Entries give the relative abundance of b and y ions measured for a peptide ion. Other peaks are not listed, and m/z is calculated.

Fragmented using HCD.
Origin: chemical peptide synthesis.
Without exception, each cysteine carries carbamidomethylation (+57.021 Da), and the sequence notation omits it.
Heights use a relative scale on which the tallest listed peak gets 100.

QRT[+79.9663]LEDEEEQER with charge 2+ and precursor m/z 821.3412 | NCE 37
175.119	86	y1+
285.167	26	b2+
304.162	11	y2+
432.220	47	y3+
561.263	45	y4+
690.305	43	y5+
819.348	100	y6+
934.375	53	y7+
1063.417	51	y8+
1176.501	49	y9+

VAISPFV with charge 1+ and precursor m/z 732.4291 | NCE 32
171.113	14	b2+
265.155	31	y2+
284.197	11	b3+
362.207	100	y3+
371.229	13	b4+
449.239	34	y4+
468.282	4	b5+
615.350	3	b6+

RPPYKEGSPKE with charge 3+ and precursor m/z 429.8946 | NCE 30
148.060	55	y1+
176.111	2	b3++
230.624	2	y4++
254.161	47	b2+
276.155	13	y2+
321.690	2	b5++
351.214	7	b3+
373.208	58	y3+
386.211	36	b6++
387.703	9	y7++
414.722	6	b7++
458.238	20	b8++
460.240	8	y4+
506.764	18	b9++
514.277	100	b4+
517.262	32	y5+
517.761	3	y9++
566.288	10	y10++
570.812	33	b10++
642.372	31	b5+
646.304	40	y6+
771.415	2	b6+
774.399	10	y7+
828.436	4	b7+
915.468	13	b8+
1034.515	2	y9+

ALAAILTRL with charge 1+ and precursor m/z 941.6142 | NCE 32
185.128	6	b2+
256.166	39	b3+
288.203	6	y2+
327.203	100	b4+
389.251	11	y3+
440.287	69	b5+
502.335	8	y4+
553.371	17	b6+
615.419	6	y5+
654.419	8	b7+
686.456	3	y6+
757.493	3	y7+
810.520	42	b8+

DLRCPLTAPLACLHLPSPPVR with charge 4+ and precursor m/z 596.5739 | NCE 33
175.119	5	y1+
229.118	2	b2+
234.650	3	y4++
273.129	5	b4++
321.655	12	b5++
326.692	8	y6++
378.197	5	b6++
385.219	5	b3+
428.721	12	b7++
451.764	3	y8++
464.239	4	b8++
468.293	14	y4+
486.275	13	y13+++
545.250	32	b4+
588.321	5	y10++
623.840	17	y11++
642.303	2	b5+
652.378	100	y6+
680.382	12	y12++
728.908	60	y13++
755.387	13	b6+
764.427	10	y14++
765.462	26	y7+
814.951	7	y15++
856.435	11	b7+
902.521	21	y8+
927.472	18	b8+
1015.605	7	y9+
1175.635	5	y10+
1246.672	6	y11+
1456.809	1	y13+

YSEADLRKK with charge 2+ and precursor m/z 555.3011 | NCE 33
147.113	22	y1+
251.103	36	b2+
275.208	7	y2+
365.732	14	y6++
380.145	8	b3+
430.253	29	y7++
431.309	10	y3+
451.182	3	b4+
473.769	81	y8++
544.393	92	y4+
566.209	5	b5+
659.420	51	y5+
730.457	83	y6+
835.394	5	b7+
859.500	90	y7+
946.532	100	y8+
963.489	17	b8+

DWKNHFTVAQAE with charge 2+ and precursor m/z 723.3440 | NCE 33
148.060	100	y1+
219.098	62	y2+
302.114	29	b2+
347.156	11	y3+
414.693	9	b6++
418.193	10	y4+
465.217	20	b7++
514.751	14	b8++
544.251	8	b4+
550.270	25	b9++
614.299	14	b10++
649.817	6	b11++
681.310	22	b5+
828.379	15	b6+
929.426	17	b7+
1028.495	23	b8+
1099.532	26	b9+
1227.591	9	b10+